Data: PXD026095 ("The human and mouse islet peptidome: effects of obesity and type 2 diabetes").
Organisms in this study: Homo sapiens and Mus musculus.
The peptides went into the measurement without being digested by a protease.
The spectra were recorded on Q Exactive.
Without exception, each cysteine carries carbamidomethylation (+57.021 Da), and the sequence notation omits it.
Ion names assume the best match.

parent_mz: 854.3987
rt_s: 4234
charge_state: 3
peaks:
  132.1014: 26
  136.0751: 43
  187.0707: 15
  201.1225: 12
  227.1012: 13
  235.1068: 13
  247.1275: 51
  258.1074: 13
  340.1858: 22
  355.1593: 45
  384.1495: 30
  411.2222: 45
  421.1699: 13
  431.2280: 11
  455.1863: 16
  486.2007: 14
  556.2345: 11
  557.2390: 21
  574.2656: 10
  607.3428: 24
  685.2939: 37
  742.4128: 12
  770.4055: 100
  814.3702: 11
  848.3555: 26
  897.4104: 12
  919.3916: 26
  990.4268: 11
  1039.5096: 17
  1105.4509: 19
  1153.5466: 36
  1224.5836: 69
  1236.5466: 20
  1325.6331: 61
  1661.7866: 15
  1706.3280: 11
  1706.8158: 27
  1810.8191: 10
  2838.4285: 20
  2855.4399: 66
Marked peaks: b(7) = 770.4055; b(12) = 1224.5836; b(13) = 1325.6331; y(2) = 247.1275; b(4) = 411.2222; int PEQ = 355.1593; imm. Y = 136.0751; int PEQMAQ = 685.2939; b(11) = 1153.5466; int PGDN = 384.1495; y(1) = 132.1014; b(6) = 607.3428; int PLE = 340.1858; int PEQMA = 557.2390; y(11) = 1236.5466; b(10) = 1039.5096; int PGDNA = 455.1863; int AD = 187.0707; b(16)-H2O = 1661.7866; int PEQM = 486.2007; int YAAD = 421.1699; int EQ = 258.1074; int YA = 235.1068; int EP = 227.1012; a(7) = 742.4128; int PGDNAT = 556.2345; b(17) = 1810.8191
Suggested sequence: APLEPVYPGDNATPEQMAQYAADL
Probability correct: 90%
Could also be: n/a
Elemental formula: C113H169N27O39S
Precursor mass error: -1.9 ppm
Intensity explained: 75%
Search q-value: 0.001
Protein: Pancreatic polypeptide prohormone (PPY, P01298)
Residues: 30-53
Residues whose order the peaks leave open: A1-E4, P5-V6, P8-D10, P14-M17, A18-A22